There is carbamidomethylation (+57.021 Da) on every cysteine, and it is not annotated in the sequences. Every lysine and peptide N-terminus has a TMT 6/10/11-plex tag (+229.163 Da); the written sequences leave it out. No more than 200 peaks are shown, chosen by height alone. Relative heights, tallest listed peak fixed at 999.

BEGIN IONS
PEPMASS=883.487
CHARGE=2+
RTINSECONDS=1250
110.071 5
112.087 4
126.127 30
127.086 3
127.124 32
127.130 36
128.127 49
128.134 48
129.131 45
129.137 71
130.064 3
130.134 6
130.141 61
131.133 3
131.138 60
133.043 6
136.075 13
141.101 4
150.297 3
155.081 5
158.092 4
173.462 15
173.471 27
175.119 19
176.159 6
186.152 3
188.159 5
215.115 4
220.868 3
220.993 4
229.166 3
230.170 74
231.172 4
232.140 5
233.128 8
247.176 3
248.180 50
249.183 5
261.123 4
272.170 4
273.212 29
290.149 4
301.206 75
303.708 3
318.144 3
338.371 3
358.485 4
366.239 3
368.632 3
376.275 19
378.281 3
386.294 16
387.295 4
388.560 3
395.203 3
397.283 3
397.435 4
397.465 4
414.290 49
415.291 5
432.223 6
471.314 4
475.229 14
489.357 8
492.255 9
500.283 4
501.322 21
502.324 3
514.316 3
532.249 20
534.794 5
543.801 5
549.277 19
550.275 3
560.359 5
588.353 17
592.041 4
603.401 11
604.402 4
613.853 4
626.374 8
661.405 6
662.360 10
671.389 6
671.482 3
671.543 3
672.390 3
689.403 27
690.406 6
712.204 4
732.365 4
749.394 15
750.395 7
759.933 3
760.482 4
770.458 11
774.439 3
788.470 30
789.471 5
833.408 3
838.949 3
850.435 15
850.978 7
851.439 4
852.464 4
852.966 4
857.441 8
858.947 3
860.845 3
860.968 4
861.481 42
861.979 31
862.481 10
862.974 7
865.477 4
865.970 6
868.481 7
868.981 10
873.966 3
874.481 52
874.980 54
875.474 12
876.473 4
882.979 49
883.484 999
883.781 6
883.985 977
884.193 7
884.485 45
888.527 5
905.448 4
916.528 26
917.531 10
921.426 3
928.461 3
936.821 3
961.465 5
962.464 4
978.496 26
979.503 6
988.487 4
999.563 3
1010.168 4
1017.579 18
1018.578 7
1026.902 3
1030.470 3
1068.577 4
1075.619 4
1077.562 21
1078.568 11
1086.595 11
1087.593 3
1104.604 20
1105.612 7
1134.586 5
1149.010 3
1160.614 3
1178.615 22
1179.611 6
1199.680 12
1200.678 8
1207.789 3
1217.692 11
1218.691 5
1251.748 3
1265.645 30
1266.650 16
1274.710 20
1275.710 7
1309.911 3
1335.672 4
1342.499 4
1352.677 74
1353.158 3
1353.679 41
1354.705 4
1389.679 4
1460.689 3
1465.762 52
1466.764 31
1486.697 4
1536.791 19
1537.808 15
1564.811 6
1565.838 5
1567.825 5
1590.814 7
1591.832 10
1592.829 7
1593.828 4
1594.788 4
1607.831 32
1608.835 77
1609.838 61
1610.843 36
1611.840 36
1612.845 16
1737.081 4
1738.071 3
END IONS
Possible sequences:
1) AISSTVQTSLGPYGR (prob. 99%)
Chemical formula: C74[13C]4H129N20[15N]O25; Share of listed intensity explained: 79%; Bond coverage: 14 of 14; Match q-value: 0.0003; Protein: T-complex protein 1 subunit theta-like protein (CTHT_0026160, G0S6B5); Position in protein: 37-51; Observed mass: 1764.959 Da; Order taken from the database: none
Ions assigned: y1 = 175.119 | y2 = 232.140 | y3 = 395.203 | y4 = 492.255 | y5 = 549.277 | y6 = 662.360 | y7 = 749.394 | y8 = 850.435 | y9 = 978.496 | y10 = 1077.562 | y11 = 1178.615 | y12 = 1265.645 | y13 = 1352.677 | y14 = 1465.762 | b1 = 301.206 | b2 = 414.290 | b3 = 501.322 | b4 = 588.353 | b5 = 689.403 | b6 = 788.470 | b7 = 916.528 | b8 = 1017.579 | b9 = 1104.604 | b10 = 1217.692 | b11 = 1274.710 | y1-NH3 = 158.092 | y2-NH3 = 215.115 | y4-NH3 = 475.229 | y5-NH3 = 532.249 | y7-NH3 = 732.365 | y8-NH3 = 833.408 | y9-NH3 = 961.465 | b5-H2O = 671.389 | b6-H2O = 770.458 | b8-H2O = 999.563 | b9-H2O = 1086.595 | b10-H2O = 1199.680 | a1 = 273.212 | a2 = 386.294 | a4 = 560.359 | a5 = 661.405 | a7 = 888.527 | precursor-H2O++ = 874.481 | precursor++ = 883.484 | int. GP-CO = 127.086 | int. GP = 155.081 | int. PY-CO = 233.128 | int. PY = 261.123 | int. GPY = 318.144 | imm(R-NH3) = 112.087 | imm(Y) = 136.075 | cleaved tag = 230.170 | reporter ion = 126.127 | reporter ion = 127.124 | reporter ion = 127.130 | reporter ion = 128.127 | reporter ion = 128.134 | reporter ion = 129.131 | reporter ion = 129.137 | reporter ion = 130.134 | reporter ion = 130.141 | reporter ion = 131.133 | reporter ion = 131.138 | cleaved tag 13C = 231.172 | a2 13C = 387.295 | b2 13C = 415.291 | b3 13C = 502.324 | b5-H2O 13C = 672.390 | b5 13C = 690.406 | y7 13C = 750.395 | b6 13C = 789.471 | y8 13C = 851.439 | precursor-H2O++ 13C = 874.980 | precursor++ 13C = 883.985 | precursor++ 13C2 = 884.485 | b7 13C = 917.531 | y9-NH3 13C = 962.464 | y9 13C = 979.503 | b8 13C = 1018.578 | y10 13C = 1078.568 | b9-H2O 13C = 1087.593 | b9 13C = 1105.612 | y11 13C = 1179.611 | b10-H2O 13C = 1200.678 | b10 13C = 1218.691 | y12 13C = 1266.650 | b11 13C = 1275.710 | y13 13C = 1353.679 | y14 13C = 1466.764

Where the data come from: The sample derives from Thermochaetoides thermophila. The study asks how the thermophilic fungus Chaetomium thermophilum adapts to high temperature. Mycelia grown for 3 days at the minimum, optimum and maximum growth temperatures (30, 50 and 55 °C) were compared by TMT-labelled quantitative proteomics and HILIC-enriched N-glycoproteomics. The digesting enzyme was trypsin. These are HCD spectra acquired on Q Exactive Plus.